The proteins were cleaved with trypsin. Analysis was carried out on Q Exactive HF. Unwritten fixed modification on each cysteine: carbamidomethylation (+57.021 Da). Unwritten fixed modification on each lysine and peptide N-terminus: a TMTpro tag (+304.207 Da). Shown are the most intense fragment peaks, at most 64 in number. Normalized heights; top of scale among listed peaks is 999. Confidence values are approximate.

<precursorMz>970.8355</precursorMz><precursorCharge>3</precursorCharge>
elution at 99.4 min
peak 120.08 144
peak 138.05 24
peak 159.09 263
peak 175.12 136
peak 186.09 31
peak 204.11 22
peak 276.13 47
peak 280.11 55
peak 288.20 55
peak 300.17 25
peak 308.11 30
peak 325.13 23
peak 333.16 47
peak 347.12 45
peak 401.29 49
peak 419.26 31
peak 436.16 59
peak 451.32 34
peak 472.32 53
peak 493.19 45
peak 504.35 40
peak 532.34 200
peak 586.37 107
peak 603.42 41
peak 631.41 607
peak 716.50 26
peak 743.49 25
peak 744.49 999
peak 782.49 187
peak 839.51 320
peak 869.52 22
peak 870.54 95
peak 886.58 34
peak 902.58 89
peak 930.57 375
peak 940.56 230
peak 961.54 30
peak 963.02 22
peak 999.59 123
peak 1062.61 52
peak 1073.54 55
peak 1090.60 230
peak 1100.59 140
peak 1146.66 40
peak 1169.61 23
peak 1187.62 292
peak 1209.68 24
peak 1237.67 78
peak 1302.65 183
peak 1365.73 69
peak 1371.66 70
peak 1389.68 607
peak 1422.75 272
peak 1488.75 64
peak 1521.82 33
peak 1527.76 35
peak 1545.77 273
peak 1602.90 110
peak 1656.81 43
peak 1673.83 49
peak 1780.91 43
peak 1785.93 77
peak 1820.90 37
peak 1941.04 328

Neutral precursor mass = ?
Neutral mass: 2909.485 Da; formula: (m/z − 1.00728) × 3.

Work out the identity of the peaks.
175.12 is y1 +R, 288.20 is y2 +I, 401.29 is y3 +L, 472.32 is y4 +A, 586.37 is y5 +N, 782.49 is y7 +PV, 839.51 is y8 +G, 940.56 is y9 +T, 1100.59 is y10 +C, 1187.62 is y11 +S, 1302.65 is y12 +D, 1389.68 is y13 +S, 1488.75 is y14 +V, 1545.77 is y15 +G, 1673.83 is y16 +Q, 1820.90 is y17 +F, 419.26 is b2 +GG, 532.34 is b3 +L, 631.41 is b4 +V, 744.49 is b5 +L, 930.57 is b6 +W, 1090.60 is b7 +C, 1237.67 is b8 +F, 1365.73 is b9 +Q, 1422.75 is b10 +G, 1521.82 is b11 +V, 1169.61 is y11-H2O, 1371.66 is y13-H2O, 1527.76 is y15-H2O, 1656.81 is y16-NH3, 504.35 is a3, 603.42 is a4, 716.50 is a5, 902.58 is a6, 1062.61 is a7, 1209.68 is a8, 186.09 is QG internal, 276.13 is FQ internal, 280.11 is CF-CO internal, 300.17 is LW internal, 308.11 is CF internal, 333.16 is FQG internal, 347.12 is WC internal, 436.16 is CFQ internal, 493.19 is CFQG internal, 120.08 is imm. F, 159.09 is imm. W

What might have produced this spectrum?
1) GGLVLWCFQGVSDSCTGPVNALIR (confidence 0.99)

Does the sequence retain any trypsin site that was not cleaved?
No site was missed.